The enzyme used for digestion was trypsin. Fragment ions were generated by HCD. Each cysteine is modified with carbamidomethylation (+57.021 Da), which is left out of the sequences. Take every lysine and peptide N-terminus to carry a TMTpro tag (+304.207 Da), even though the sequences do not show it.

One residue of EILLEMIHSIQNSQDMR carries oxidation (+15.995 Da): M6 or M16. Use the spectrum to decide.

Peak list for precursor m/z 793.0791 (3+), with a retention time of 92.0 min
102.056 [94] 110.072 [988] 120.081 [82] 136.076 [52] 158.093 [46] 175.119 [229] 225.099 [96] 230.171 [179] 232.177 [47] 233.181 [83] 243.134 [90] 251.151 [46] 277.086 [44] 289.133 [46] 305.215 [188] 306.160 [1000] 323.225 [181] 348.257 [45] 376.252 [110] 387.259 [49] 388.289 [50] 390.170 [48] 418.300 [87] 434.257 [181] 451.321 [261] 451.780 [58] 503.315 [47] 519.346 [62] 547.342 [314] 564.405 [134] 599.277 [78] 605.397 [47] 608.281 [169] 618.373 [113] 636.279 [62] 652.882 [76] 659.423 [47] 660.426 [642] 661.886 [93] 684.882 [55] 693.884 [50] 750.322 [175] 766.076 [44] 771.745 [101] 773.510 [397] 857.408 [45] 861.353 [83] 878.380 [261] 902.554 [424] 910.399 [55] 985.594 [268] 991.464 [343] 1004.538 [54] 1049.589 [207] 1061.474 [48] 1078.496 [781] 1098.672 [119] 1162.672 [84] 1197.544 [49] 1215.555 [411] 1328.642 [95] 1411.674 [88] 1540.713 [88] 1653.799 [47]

The site of modification is M6; the peptide is EILLEM[Oxidation]IHSIQNSQDMR. Ion(s) y2 at 306.160, y9 at 1078.496 and y10 at 1215.555: match for M6, no match for M16.

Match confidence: almost certain
Interpreted peaks: 102.056 [Imm-E], 110.072 [Imm-H], 158.093 [y1-NH3], 175.119 [y1], 225.099 [int. HS], 243.134 [int. LE], 251.151 [int. IH], 277.086 [int. EM[Oxidation]], 289.133 [y2-NH3], 305.215 [whole tag], 306.160 [y2], 390.170 [int. LEM[Oxidation]], 434.257 [b1], 519.346 [a2], 547.342 [b2], 599.277 [y10-H2O++], 608.281 [y10++], 636.279 [y5], 660.426 [b3], 684.882 [b9-H2O++], 693.884 [b9++], 750.322 [y6], 771.745 [p-CH4SO+++], 773.510 [b4], 861.353 [y7-NH3], 878.380 [y7], 902.554 [b5], 985.594 [b6-CH4SO], 991.464 [y8], 1049.589 [b6], 1061.474 [y9-NH3], 1078.496 [y9], 1098.672 [b7-CH4SO], 1162.672 [b7], 1197.544 [y10-H2O], 1215.555 [y10], 1328.642 [y11], 1411.674 [y12-CH4SO], 1540.713 [y13-CH4SO], 1653.799 [y14-CH4SO]